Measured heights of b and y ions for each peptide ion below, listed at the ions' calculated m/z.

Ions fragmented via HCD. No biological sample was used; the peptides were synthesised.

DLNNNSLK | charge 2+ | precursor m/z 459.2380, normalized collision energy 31
x=147.113 y=17 <y1>
x=229.118 y=17 <b2>
x=260.197 y=7 <y2>
x=345.182 y=1 <y6²⁺>
x=347.229 y=11 <y3>
x=401.725 y=1 <y7²⁺>
x=457.204 y=1 <b4>
x=461.272 y=10 <y4>
x=575.315 y=23 <y5>
x=689.358 y=100 <y6>
x=802.442 y=1 <y7>

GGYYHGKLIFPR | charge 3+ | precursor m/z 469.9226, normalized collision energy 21
x=115.050 y=12 <b2>
x=266.666 y=9 <y4²⁺>
x=272.172 y=22 <y2>
x=278.114 y=19 <b3>
x=323.208 y=13 <y5²⁺>
x=415.766 y=21 <y7²⁺>
x=419.240 y=100 <y3>
x=438.722 y=47 <b8²⁺>
x=484.295 y=83 <y8²⁺>
x=495.264 y=38 <b9²⁺>
x=532.324 y=51 <y4>
x=565.827 y=76 <y9²⁺>
x=568.798 y=12 <b10²⁺>
x=645.408 y=15 <y5>
x=647.359 y=72 <y10²⁺>
x=763.352 y=21 <b7>

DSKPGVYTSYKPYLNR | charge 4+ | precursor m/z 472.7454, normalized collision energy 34
x=175.119 y=51 <y1>
x=203.066 y=6 <b2>
x=289.162 y=5 <y2>
x=331.161 y=2 <b3>
x=331.685 y=15 <y5²⁺>
x=381.205 y=2 <y9³⁺>
x=395.732 y=19 <y6²⁺>
x=402.246 y=9 <y3>
x=477.264 y=8 <y7²⁺>
x=485.235 y=11 <b5>
x=520.780 y=25 <y8²⁺>
x=565.309 y=9 <y4>
x=571.304 y=40 <y9²⁺>
x=584.304 y=23 <b6>
x=652.835 y=12 <y10²⁺>
x=662.362 y=100 <y5>
x=747.367 y=2 <b7>
x=779.407 y=2 <y13²⁺>
x=790.457 y=8 <y6>
x=953.520 y=3 <y7>
x=1040.552 y=2 <y8>

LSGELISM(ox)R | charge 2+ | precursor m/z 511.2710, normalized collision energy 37
x=175.119 y=38 <y1>
x=201.123 y=71 <b2>
x=258.145 y=13 <b3>
x=261.639 y=3 <y4²⁺>
x=322.154 y=10 <y2>
x=387.187 y=53 <b4>
x=409.186 y=100 <y3>
x=500.271 y=12 <b5>
x=522.270 y=88 <y4>
x=635.354 y=67 <y5>
x=700.388 y=44 <b7>
x=764.397 y=15 <y6>
x=821.419 y=66 <y7>
x=908.451 y=75 <y8>

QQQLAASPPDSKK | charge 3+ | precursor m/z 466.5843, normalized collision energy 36
x=147.113 y=9 <y1>
x=257.124 y=18 <b2>
x=275.208 y=7 <y2>
x=287.663 y=7 <y5²⁺>
x=336.190 y=44 <y6²⁺>
x=362.240 y=30 <y3>
x=379.706 y=4 <y7²⁺>
x=385.183 y=24 <b3>
x=477.267 y=11 <y4>
x=498.267 y=24 <b4>
x=569.304 y=14 <b5>
x=574.320 y=100 <y5>
x=640.341 y=7 <b6>
x=671.372 y=86 <y6>
x=727.373 y=2 <b7>
x=758.404 y=19 <y7>
x=829.441 y=8 <y8>
x=900.479 y=5 <y9>
x=1013.563 y=1 <y10>

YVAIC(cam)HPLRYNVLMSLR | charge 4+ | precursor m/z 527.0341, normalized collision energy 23
x=175.119 y=1 <y1>
x=253.641 y=1 <y4²⁺>
x=263.139 y=10 <b2>
x=310.183 y=1 <y5²⁺>
x=334.176 y=1 <b3>
x=372.679 y=1 <b6²⁺>
x=375.235 y=1 <y3>
x=447.260 y=1 <b4>
x=454.596 y=1 <y11³⁺>
x=496.259 y=1 <b12³⁺>
x=500.282 y=1 <y12³⁺>
x=506.276 y=2 <y4>
x=533.954 y=1 <b13³⁺>
x=553.625 y=3 <y13³⁺>
x=576.321 y=1 <y9²⁺>
x=591.320 y=4 <y14³⁺>
x=614.999 y=100 <y15³⁺>
x=619.360 y=1 <y5>
x=632.863 y=1 <y10²⁺>
x=648.022 y=12 <y16³⁺>
x=681.390 y=4 <y11²⁺>
x=694.351 y=1 <b11²⁺>
x=718.428 y=1 <y6>
x=743.885 y=1 <b12²⁺>
x=749.919 y=1 <y12²⁺>
x=800.427 y=1 <b13²⁺>
x=829.935 y=1 <y13²⁺>
x=886.477 y=1 <y14²⁺>

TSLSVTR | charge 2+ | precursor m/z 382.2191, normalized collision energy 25
x=175.119 y=5 <y1>
x=189.087 y=36 <b2>
x=276.167 y=7 <y2>
x=288.179 y=5 <y5²⁺>
x=302.171 y=2 <b3>
x=375.235 y=18 <y3>
x=389.203 y=2 <b4>
x=462.267 y=98 <y4>
x=575.351 y=100 <y5>
x=662.383 y=31 <y6>